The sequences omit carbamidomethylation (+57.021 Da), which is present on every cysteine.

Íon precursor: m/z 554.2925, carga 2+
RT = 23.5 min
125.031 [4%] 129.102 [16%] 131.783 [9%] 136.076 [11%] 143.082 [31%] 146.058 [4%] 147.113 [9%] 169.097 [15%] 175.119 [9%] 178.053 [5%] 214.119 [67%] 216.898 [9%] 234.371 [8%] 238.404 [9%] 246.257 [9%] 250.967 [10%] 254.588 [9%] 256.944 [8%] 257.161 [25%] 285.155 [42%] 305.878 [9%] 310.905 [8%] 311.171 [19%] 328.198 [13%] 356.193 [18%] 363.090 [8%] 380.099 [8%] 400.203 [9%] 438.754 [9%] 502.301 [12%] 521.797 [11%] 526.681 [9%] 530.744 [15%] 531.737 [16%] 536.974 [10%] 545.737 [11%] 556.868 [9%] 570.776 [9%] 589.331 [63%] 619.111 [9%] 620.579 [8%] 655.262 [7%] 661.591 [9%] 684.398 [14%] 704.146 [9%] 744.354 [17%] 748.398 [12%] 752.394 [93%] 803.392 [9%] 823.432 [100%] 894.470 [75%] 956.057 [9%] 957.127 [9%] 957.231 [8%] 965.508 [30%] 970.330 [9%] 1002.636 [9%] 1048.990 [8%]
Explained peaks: 129.102: y1-H2O; 136.076: Imm-Y; 143.082: b2; 147.113: y1; 214.119: b3; 257.161: a4; 285.155: b4; 328.198: a5; 356.193: b5; 502.301: y5; 589.331: y6; 752.394: y7; 823.432: y8; 894.470: y9; 965.508: y10
Top hit: AAAAAYSANAVK - confident
Modifications: none
Chemical formula: C48H78N14O16
Monoisotopic mass: 1106.5720 Da
Intensity explained: 59%
Bond coverage: 7 of 11
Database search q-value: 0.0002
Protein match: Reductive dehalogenase homologous protein RdhA4 (Q67B90)
Residues whose order the peaks leave open: A8-V11

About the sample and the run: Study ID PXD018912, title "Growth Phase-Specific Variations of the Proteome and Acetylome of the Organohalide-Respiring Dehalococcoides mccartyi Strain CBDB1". The sample derives from Dehalococcoides mccartyi CBDB1. Recorded for this sample: strain: CBDB1; material: cells; medium: carbonate-buffered synthetic medium with acetate, hydrogen and 1,2,3-trichlorobenzene. The digesting enzyme was trypsin.